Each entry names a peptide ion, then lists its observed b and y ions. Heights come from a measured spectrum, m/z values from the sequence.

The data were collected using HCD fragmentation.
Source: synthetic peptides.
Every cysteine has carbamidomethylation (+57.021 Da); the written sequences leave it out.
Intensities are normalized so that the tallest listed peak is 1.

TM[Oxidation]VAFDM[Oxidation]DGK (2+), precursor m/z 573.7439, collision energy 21
147.113;0.006 y1
204.134;0.069 y2
249.090;0.927 b2
319.161;0.025 y3
348.159;0.412 b3
419.196;0.227 b4
449.702;0.012 y8++
466.197;0.059 y4
523.220;0.123 y9++
566.264;0.068 b5
581.224;0.174 y5
681.291;0.024 b6
728.292;0.392 y6
799.329;0.697 y7
828.327;0.007 b7
898.398;1.000 y8
943.354;0.045 b8
1000.375;0.005 b9
1045.433;0.017 y9

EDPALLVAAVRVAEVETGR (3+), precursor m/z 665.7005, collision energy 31
175.119;0.033 y1
245.077;0.069 b2
333.188;0.043 y3
342.130;0.015 b3
413.167;0.054 b4
462.231;0.013 y4
508.778;0.041 y9++
526.251;0.076 b5
558.312;0.043 y10++
561.299;0.040 y5
593.831;0.140 y11++
629.349;0.579 y12++
639.335;0.056 b6
678.883;1.000 y13++
690.342;0.020 y6
735.425;0.991 y14++
738.403;0.015 b7
761.379;0.023 y7
791.967;0.531 y15++
827.486;0.240 y16++
860.447;0.025 y8
876.012;0.389 y17++
933.526;0.014 y18++

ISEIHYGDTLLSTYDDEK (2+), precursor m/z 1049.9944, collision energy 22
276.155;0.390 y2
391.182;0.172 y3
580.309;0.525 b5
743.372;0.576 b6
828.873;1.000 y14++
857.352;0.407 y7
885.415;0.694 y15++
976.942;0.114 b17++
993.452;0.345 y17++
1129.552;0.139 b10
1184.568;0.252 y10
1242.636;0.359 b11
1329.668;0.136 b12
1356.617;0.773 y12
1519.680;0.673 y13
1656.739;0.359 y14
1708.807;0.185 b15
1823.833;0.337 b16